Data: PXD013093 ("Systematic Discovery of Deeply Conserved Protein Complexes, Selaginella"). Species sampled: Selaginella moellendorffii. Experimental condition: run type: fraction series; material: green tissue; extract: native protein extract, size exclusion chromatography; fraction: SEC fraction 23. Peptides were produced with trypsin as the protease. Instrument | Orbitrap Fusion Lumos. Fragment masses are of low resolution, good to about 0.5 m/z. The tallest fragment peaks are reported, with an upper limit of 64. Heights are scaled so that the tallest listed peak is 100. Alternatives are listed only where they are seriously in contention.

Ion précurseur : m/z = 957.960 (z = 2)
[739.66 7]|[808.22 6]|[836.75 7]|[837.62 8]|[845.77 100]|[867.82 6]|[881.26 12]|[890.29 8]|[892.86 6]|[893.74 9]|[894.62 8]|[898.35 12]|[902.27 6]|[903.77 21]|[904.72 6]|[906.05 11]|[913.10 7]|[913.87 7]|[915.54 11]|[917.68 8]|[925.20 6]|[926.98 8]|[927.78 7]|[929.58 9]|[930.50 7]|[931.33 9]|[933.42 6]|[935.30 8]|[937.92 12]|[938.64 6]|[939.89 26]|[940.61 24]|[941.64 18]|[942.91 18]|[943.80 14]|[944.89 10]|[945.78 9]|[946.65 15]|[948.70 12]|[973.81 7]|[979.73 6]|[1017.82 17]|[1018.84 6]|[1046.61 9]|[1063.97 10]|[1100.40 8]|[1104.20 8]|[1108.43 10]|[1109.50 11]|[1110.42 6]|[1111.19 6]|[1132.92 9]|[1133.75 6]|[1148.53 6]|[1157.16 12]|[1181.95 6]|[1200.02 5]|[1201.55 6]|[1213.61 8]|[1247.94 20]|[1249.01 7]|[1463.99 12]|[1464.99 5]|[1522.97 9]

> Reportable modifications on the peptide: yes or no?
No, there is none to report.

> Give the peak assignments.
903.77 y(8); 1017.82 y(9) +N; 1132.92 y(10) +D; 1247.94 y(11) +D; 1463.99 y(13) +SE; 845.77 y(15)++ +PE; 881.26 y(16)++ +A; 929.58 y(17)++ +P; 1109.50 b(11); 1522.97 b(15); 904.72 y(8) isotope; 1018.84 y(9) isotope; 1110.42 b(11) isotope; 1133.75 y(10) isotope; 1249.01 y(11) isotope; 1464.99 y(13) isotope

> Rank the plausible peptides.
GPAPESEDDNPNSIVFVK (confidence 99%)

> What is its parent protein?
Uncharacterized protein (SELMODRAFT_109750, D8S696), residues 405 to 422; number of other genes with the same peptide: 1.

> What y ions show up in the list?
y8, y9, y10, y11, y13, y15, y16 and y17.